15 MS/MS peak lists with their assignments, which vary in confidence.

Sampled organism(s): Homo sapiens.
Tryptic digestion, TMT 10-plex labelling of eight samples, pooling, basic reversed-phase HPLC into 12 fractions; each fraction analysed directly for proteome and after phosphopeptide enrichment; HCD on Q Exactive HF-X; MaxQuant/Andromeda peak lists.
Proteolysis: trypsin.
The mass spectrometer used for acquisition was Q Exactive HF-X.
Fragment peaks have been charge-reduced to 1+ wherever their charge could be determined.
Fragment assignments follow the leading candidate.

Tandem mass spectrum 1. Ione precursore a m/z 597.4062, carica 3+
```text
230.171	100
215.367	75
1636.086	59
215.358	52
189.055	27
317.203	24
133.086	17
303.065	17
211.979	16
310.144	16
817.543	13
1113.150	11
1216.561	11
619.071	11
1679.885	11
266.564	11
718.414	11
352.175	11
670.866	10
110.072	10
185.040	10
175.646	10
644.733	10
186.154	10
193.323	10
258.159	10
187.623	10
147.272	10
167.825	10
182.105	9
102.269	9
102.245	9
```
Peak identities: b1 +[TMT6plex]-S = 317.203 | whole tag = 230.171
Leading candidate: [TMT6plex]-SK[TMT6plex]K[TMT6plex]IAAQK[TMT6plex]
Confidence: toss-up, 60%
Other contenders: none found

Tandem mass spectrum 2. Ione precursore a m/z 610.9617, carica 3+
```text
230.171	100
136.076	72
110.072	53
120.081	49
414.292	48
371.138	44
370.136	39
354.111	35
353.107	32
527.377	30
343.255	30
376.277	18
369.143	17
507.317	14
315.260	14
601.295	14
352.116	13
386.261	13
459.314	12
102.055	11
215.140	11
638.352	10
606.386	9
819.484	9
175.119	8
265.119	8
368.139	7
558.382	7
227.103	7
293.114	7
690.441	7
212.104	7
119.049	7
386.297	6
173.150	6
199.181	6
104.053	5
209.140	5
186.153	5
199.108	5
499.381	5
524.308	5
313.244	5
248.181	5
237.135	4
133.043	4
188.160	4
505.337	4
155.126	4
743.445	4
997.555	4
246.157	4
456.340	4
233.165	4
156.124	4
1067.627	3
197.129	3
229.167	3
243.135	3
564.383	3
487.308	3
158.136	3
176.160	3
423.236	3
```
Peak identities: y1 +R = 175.119 | y2 +A = 246.157 | y5 +PEE = 601.295 | b2 +[TMT6plex]-FF = 524.308 | b3 +N = 638.352 | imm. E = 102.055 | imm. F = 120.081 | imm. C(cam) = 133.043 | whole tag = 230.171
Leading candidate: [TMT6plex]-FFNFC[Carbamidomethyl]GLDPEEAR
Confidence: very likely, 90%
Other contenders: none found
Monoisotopic mass: 1829.8610 Da
Error: +1.3 ppm
Intensity explained: 23%
Source protein: Protein FAM110A (FAM110A, Q9BQ89)

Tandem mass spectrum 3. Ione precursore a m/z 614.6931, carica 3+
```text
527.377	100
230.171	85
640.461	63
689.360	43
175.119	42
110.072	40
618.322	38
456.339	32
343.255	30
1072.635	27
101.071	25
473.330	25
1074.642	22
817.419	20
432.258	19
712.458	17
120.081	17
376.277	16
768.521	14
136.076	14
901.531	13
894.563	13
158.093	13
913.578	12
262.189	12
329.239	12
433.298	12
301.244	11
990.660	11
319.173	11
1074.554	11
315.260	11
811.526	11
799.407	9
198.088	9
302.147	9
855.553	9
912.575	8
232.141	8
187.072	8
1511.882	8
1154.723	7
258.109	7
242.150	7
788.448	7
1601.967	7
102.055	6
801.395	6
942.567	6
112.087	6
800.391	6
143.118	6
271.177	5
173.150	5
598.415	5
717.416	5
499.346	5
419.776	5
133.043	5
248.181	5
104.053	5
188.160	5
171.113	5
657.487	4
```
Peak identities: y1 +R = 175.119 | y2 +G = 232.141 | y3 +S = 319.173 | y4 +L = 432.258 | y6 +GE = 618.322 | y7 +A = 689.360 | y8 +Q = 817.419 | y11 +SGL = 1074.554 | b1 +[TMT6plex]-I = 343.255 | b2 +I = 456.339 | b3 +A = 527.377 | b4 +L = 640.461 | b5 +Q = 768.521 | b6 +S = 855.553 | b7 +G = 912.575 | y1-NH3 = 158.093 | y3-NH3 = 302.147 | y8-H2O = 799.407 | y8-NH3 = 800.391 | b7-H2O = 894.563 | a1 = 315.260 | internal GL-CO = 143.118 | internal GL = 171.113 | internal GE = 187.072 | internal LQ = 242.150 | internal AGE = 258.109 | imm. Q = 101.071 | imm. E = 102.055 | imm. R-NH3 = 112.087 | whole tag = 230.171
Leading candidate: [TMT6plex]-IIALQSGLQAGELSGR
Confidence: near certain, 99%
Other contenders: none found
Monoisotopic mass: 1841.0574 Da
Error: +0.1 ppm
Intensity explained: 64%
Source protein: Class E basic helix-loop-helix protein 40 (BHLHE40, O14503)

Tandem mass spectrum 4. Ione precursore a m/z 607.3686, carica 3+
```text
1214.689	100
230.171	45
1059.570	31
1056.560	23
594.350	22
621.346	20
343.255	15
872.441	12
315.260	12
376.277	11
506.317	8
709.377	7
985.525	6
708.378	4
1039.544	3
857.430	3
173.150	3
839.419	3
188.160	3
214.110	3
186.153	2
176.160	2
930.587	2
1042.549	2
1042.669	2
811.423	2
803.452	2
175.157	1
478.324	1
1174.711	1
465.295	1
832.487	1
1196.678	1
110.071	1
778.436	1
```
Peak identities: y1 +K[TMT6plex] = 376.277 | y5 = 778.436 | b4²⁺ = 465.295 | b5 +L = 1042.669 | whole tag = 230.171
Leading candidate: [TMT6plex]-DK[TMT6plex]VQLMAAEK[TMT6plex]
Confidence: very likely, 90%
Other contenders: none found
Monoisotopic mass: 1819.0846 Da
Error: -0.3 ppm
Intensity explained: 17%
Source protein: E3 ubiquitin-protein ligase BRE1A (RNF20, Q5VTR2)

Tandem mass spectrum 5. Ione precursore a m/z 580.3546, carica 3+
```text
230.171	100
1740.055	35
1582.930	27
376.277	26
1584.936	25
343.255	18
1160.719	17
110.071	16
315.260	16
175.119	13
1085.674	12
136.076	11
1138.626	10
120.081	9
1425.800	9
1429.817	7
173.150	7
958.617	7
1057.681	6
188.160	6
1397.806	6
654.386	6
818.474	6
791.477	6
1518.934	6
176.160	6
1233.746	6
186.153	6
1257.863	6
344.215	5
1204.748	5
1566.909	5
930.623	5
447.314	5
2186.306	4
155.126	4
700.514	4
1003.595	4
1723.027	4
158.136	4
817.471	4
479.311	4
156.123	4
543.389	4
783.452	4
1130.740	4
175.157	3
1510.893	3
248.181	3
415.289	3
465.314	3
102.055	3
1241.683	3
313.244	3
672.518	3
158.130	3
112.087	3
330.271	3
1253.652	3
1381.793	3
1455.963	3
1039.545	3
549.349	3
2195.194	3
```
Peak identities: y1 +K[TMT6plex] = 376.277 | y3 +FM = 654.386 | y6 +QEQ = 1039.545 | b1 +[TMT6plex]-I = 343.255 | b2 +K[TMT6plex] = 700.514 | b4²⁺ +QE = 479.311 | b5 +Q = 1085.674 | a1 = 315.260 | a2 = 672.518 | a5 = 1057.681 | imm. E = 102.055 | imm. F = 120.081 | whole tag = 230.171
Leading candidate: [TMT6plex]-IK[TMT6plex]QEQFMK[TMT6plex]
Confidence: near certain, 98%
Other contenders: none found
Monoisotopic mass: 1738.0420 Da
Error: -0.0 ppm
Intensity explained: 38%
Source protein: Small ribosomal subunit protein uS15m (MRPS15, P82914)

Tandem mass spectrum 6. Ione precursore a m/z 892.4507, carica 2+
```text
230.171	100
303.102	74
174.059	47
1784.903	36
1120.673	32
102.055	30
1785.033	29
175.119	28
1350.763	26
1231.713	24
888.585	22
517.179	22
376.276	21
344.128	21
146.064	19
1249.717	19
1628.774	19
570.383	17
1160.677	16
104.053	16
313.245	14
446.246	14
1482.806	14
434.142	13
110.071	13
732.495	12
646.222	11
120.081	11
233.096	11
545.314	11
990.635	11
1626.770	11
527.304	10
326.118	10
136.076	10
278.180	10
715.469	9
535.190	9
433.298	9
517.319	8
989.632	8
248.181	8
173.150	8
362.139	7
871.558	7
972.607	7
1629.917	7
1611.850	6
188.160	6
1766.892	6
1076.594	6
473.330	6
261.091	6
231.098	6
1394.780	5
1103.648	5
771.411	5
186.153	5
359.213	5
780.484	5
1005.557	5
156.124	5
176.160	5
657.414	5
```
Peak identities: y1 +R = 175.119 | y4 +SLK[TMT6plex] = 732.495 | y6 +GV = 888.585 | y7 +T = 989.632 | y8 +M = 1120.673 | y9 +E = 1249.717 | y10 +T = 1350.763 | b1 +[Acetyl]-M = 174.059 | b2 +E = 303.102 | b3 +M = 434.142 | b4 +T = 535.190 | y4-NH3 = 715.469 | y6-NH3 = 871.558 | y7-NH3 = 972.607 | y8-NH3 = 1103.648 | y9-H2O = 1231.713 | b4-H2O = 517.179 | b5-H2O = 646.222 | a1 = 146.064 | internal TE = 231.098 | internal MT = 233.096 | internal EM = 261.091 | internal EMT-H2O = 344.128 | internal EMT = 362.139 | imm. E = 102.055 | imm. M = 104.053 | whole tag = 230.171
Leading candidate: [Acetyl]-MEMTEMTGVSLK[TMT6plex]R
Confidence: near certain, 99%
Other contenders: none found
Monoisotopic mass: 1782.8881 Da
Error: -0.7 ppm
Intensity explained: 60%
Source protein: Pseudouridylate synthase 7 homolog (PUS7, Q96PZ0)

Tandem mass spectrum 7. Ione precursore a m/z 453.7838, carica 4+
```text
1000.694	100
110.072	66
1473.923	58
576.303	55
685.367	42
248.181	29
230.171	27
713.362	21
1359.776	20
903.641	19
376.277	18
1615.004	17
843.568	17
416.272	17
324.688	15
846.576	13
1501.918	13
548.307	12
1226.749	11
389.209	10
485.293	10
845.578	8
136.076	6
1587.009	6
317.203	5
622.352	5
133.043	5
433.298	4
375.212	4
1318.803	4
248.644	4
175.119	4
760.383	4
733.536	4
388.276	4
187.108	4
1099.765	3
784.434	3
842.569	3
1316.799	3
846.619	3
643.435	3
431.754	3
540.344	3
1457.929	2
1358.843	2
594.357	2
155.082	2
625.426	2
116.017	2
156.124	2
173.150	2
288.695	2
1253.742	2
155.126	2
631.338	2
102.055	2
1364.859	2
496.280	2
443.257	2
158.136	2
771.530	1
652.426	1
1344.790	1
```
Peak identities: y1 +K[TMT6plex] = 376.277 | y2 +K[TMT6plex] = 733.536 | y3 +L = 846.619 | y4 +G = 903.641 | y5 +P = 1000.694 | y6 +V = 1099.765 | b1 +[TMT6plex]-S = 317.203 | b2 +V = 416.272 | b3 +C[Carbamidomethyl] = 576.303 | b4 +H = 713.362 | a2 = 388.276 | a3 = 548.307 | a4 = 685.367 | internal PG = 155.082 | internal PGLK[TMT6plex] = 625.426 | imm. H = 110.072 | imm. C(cam) = 133.043 | whole tag = 230.171
Leading candidate: [TMT6plex]-SVC[Carbamidomethyl]HVPGLK[TMT6plex]K[TMT6plex]
Confidence: near certain, 99%
Other contenders: none found
Monoisotopic mass: 1811.1060 Da
Error: +0.1 ppm
Intensity explained: 56%
Source protein: E3 ubiquitin-protein ligase TRIM21 (TRIM21, P19474)

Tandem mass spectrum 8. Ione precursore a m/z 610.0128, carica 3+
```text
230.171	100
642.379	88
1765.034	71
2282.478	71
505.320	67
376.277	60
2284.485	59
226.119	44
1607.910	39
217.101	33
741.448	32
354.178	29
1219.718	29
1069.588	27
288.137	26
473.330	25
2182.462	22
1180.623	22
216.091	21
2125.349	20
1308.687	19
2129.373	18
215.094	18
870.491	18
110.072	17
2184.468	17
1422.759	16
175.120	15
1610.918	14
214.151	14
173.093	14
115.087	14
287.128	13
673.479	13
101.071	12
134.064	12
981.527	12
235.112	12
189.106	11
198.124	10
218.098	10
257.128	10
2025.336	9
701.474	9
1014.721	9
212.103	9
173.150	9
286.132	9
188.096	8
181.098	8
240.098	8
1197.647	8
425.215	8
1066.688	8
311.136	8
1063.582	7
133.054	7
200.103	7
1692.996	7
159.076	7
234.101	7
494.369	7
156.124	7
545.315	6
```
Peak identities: y1 +K[TMT6plex] = 376.277 | y2 +E = 505.320 | b2 +[TMT6plex]-NK[TMT6plex] = 701.474 | a2 = 673.479 | whole tag = 230.171
Leading candidate: [TMT6plex]-NK[TMT6plex]PTM[Oxidation]NYEK[TMT6plex]
Confidence: very likely, 90%
Other contenders: none found
Monoisotopic mass: 1827.0169 Da
Error: -0.2 ppm
Intensity explained: 18%
Source protein: GA-binding protein alpha chain (GABPA, Q06546)

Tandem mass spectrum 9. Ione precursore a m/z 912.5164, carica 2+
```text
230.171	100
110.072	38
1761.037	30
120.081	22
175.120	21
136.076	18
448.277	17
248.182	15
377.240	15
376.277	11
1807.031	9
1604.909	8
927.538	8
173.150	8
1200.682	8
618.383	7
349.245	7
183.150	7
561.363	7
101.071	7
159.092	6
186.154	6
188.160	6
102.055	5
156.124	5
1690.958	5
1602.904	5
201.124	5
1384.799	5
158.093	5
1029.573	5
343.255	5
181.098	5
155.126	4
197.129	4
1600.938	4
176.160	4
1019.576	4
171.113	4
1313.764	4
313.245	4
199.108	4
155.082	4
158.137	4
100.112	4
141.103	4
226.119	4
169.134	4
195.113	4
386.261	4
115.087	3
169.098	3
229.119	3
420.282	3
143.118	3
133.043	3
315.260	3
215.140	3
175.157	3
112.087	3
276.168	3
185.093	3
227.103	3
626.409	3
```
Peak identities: y1 +R = 175.120 | b1 +[TMT6plex]-F = 377.240 | b2 +A = 448.277 | b3 +L = 561.363 | b4 +G = 618.383 | b9 = 1019.576 | y1-NH3 = 158.093 | y11-CH4SO = 1029.573 | a1 = 349.245 | a2 = 420.282 | imm. R-NH3 = 112.087 | imm. F = 120.081 | whole tag = 230.171
Leading candidate: [TMT6plex]-FALGLSGGSLVSM[Oxidation]LAR
Confidence: very likely, 90%
Other contenders: none found
Monoisotopic mass: 1823.0178 Da
Error: +0.2 ppm
Intensity explained: 40%
Source protein: 6-phosphogluconolactonase (PGLS, O95336)

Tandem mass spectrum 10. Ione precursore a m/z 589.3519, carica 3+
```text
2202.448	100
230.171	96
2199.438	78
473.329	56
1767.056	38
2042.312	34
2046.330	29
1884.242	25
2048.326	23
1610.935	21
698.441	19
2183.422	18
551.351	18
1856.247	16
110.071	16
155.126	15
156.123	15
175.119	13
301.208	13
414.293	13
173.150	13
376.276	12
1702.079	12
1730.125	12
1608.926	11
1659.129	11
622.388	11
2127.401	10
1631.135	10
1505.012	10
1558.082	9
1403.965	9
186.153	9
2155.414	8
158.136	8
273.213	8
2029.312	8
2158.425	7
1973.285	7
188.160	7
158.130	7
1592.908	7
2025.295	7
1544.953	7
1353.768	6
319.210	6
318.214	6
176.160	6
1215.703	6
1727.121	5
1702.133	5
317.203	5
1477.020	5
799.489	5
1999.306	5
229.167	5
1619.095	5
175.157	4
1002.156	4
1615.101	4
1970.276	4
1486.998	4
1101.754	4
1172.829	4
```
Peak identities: y1 +R = 175.119 | y8 = 1215.703 | b1 +[TMT6plex]-A = 301.208 | b2 +L = 414.293 | b3 +H = 551.351 | b4 +A = 622.388 | a1 = 273.213 | imm. H = 110.071 | whole tag = 230.171
Leading candidate: [TMT6plex]-ALHALQK[TMT6plex]ENQR
Confidence: very likely, 90%
Other contenders: none found
Monoisotopic mass: 1765.0364 Da
Error: -1.5 ppm
Intensity explained: 20%
Source protein: Protein AF-17 (MLLT6, P55198)

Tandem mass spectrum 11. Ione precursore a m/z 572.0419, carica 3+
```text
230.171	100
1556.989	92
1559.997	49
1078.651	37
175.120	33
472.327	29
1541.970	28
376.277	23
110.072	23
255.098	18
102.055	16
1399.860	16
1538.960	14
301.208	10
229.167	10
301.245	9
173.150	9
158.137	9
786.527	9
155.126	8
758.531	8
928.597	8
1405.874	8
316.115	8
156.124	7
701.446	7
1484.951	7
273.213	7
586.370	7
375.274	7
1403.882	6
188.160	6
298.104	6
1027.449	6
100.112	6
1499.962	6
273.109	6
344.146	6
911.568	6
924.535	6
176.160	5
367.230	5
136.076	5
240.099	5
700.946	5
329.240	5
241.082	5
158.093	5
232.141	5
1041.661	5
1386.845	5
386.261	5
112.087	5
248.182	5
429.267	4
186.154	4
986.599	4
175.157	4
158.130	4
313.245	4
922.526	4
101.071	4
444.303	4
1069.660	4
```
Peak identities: y1 +R = 175.120 | y5 = 928.597 | b1 +[TMT6plex]-A = 301.208 | b2 +Q = 429.267 | b3 +K[TMT6plex] = 786.527 | b5 +PW = 1069.660 | y1-NH3 = 158.093 | y5-NH3 = 911.568 | a1 = 273.213 | a3 = 758.531 | a5 = 1041.661 | imm. Q = 101.071 | imm. R-NH3 = 112.087 | whole tag = 230.171
Leading candidate: [TMT6plex]-AQK[TMT6plex]PWLK[TMT6plex]R
Confidence: very likely, 90%
Other contenders: none found
Monoisotopic mass: 1713.1022 Da
Error: +1.0 ppm
Intensity explained: 26%
Source protein: Protein kinase C and casein kinase substrate in neurons protein 3 (PACSIN3, Q9UKS6)

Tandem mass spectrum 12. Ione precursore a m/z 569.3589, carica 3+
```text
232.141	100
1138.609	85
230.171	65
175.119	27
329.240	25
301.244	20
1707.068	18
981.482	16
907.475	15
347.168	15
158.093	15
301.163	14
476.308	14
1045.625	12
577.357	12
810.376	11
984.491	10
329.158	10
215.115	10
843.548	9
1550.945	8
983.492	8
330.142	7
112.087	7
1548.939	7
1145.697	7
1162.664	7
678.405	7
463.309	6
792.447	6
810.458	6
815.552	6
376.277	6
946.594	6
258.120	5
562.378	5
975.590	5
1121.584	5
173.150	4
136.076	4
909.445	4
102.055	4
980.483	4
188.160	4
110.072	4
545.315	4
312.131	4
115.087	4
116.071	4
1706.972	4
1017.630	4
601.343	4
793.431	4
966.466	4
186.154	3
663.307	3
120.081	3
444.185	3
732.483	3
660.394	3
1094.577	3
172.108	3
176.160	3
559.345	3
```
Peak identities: y1 +K[TMT6plex] = 376.277 | y2 +S = 463.309 | y3 +V = 562.378 | y5 +AV = 732.483 | b3 +[TMT6plex]-K[TMT6plex]QQ = 843.548 | b5 +MA = 1045.625 | a3 = 815.552 | a5 = 1017.630 | whole tag = 230.171
Leading candidate: [TMT6plex]-K[TMT6plex]QQMAVVSK[TMT6plex]
Confidence: very likely, 90%
Other contenders: none found
Monoisotopic mass: 1705.0529 Da
Error: +1.2 ppm
Intensity explained: 16%
Source protein: Aminomethyltransferase, mitochondrial (AMT, P48728)

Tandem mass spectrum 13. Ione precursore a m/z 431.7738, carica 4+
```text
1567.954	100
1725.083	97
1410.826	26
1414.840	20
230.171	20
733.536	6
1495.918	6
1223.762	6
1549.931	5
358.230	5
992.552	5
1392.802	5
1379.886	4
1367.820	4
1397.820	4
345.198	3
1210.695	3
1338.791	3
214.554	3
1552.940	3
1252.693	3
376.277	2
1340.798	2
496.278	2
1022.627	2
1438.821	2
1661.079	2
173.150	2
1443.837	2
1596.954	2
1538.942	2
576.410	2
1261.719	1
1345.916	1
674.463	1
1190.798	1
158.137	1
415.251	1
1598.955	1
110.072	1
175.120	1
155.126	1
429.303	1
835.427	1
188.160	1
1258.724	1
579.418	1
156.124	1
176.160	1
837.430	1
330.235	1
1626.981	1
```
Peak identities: y1 +K[TMT6plex] = 376.277 | y2 +K[TMT6plex] = 733.536 | y5 +SSD = 1022.627 | y6 +K[TMT6plex] = 1379.886 | b1 +[TMT6plex]-D = 345.198 | b5²⁺ = 496.278 | a2 = 674.463 | whole tag = 230.171
Leading candidate: [TMT6plex]-DK[TMT6plex]SSDK[TMT6plex]K[TMT6plex]
Confidence: very likely, 90%
Other contenders: none found
Monoisotopic mass: 1723.0651 Da
Error: +0.6 ppm
Intensity explained: 11%
Source protein: Non-histone chromosomal protein HMG-14 (HMGN1, P05114)

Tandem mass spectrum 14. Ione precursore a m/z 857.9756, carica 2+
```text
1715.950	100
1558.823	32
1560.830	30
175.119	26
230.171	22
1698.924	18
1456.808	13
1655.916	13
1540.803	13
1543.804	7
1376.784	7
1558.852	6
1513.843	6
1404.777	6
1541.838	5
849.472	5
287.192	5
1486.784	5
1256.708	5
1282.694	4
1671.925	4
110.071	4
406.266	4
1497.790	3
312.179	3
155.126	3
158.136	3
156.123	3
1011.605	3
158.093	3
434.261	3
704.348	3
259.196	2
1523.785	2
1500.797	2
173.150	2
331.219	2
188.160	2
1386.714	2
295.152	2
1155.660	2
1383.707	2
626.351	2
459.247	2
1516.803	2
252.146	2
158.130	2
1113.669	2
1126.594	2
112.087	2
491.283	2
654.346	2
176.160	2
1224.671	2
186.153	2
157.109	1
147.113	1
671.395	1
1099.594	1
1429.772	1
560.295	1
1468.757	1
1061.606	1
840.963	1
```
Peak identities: y1 +R = 175.119 | y2 +H = 312.179 | y3 +F = 459.247 | y4 +T = 560.295 | y6 +GS = 704.348 | y7 +K[TMT6plex] = 1061.606 | y8 +Y = 1224.671 | b1 +[TMT6plex]-G = 287.192 | b2 +F = 434.261 | b3 +G = 491.283 | b4 +Y = 654.346 | b5 +K[TMT6plex] = 1011.605 | b7 +GS = 1155.660 | b8 +T = 1256.708 | y1-H2O = 157.109 | y1-NH3 = 158.093 | y2-NH3 = 295.152 | a1 = 259.196 | a2 = 406.266 | a4 = 626.351 | imm. H = 110.071 | imm. R-NH3 = 112.087 | whole tag = 230.171
Leading candidate: [TMT6plex]-GFGYK[TMT6plex]GSTFHR
Confidence: near certain, 99%
Other contenders: none found
Monoisotopic mass: 1713.9357 Da
Error: +0.6 ppm
Intensity explained: 24%
Source protein: Peptidyl-prolyl cis-trans isomerase F, mitochondrial (PPIF, P30405)

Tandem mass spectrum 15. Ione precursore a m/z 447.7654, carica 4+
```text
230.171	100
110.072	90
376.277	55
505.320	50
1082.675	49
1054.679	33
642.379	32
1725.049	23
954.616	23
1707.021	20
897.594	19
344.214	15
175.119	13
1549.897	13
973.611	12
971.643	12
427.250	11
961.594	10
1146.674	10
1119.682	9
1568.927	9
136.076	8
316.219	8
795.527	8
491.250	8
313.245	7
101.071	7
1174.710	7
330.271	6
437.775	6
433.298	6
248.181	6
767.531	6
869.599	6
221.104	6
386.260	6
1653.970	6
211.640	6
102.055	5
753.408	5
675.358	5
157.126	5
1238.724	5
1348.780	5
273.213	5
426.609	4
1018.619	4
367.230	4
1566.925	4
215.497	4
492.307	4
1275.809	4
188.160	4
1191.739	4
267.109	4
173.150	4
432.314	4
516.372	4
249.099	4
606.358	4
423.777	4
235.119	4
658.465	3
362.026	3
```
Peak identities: y1 +K[TMT6plex] = 376.277 | y2 +E = 505.320 | y3 +H = 642.379 | b1 +[TMT6plex]-N = 344.214 | b2 +M[Oxidation] = 491.250 | b4 +LK[TMT6plex] = 961.594 | b5 +G = 1018.619 | b6 +Q = 1146.674 | y4-NH3 = 753.408 | b2-CH4SO = 427.250 | b4-CH4SO = 897.594 | b5-CH4SO = 954.616 | b6-CH4SO = 1082.675 | b8-CH4SO = 1348.780 | a1 = 316.219 | imm. Q = 101.071 | imm. E = 102.055 | imm. H = 110.072 | whole tag = 230.171
Leading candidate: [TMT6plex]-NM[Oxidation]LK[TMT6plex]GQHEK[TMT6plex]
Confidence: near certain, 99%
Other contenders: none found
Monoisotopic mass: 1787.0332 Da
Error: -0.4 ppm
Intensity explained: 61%
Source protein: PC4 and SFRS1-interacting protein (PSIP1, O75475)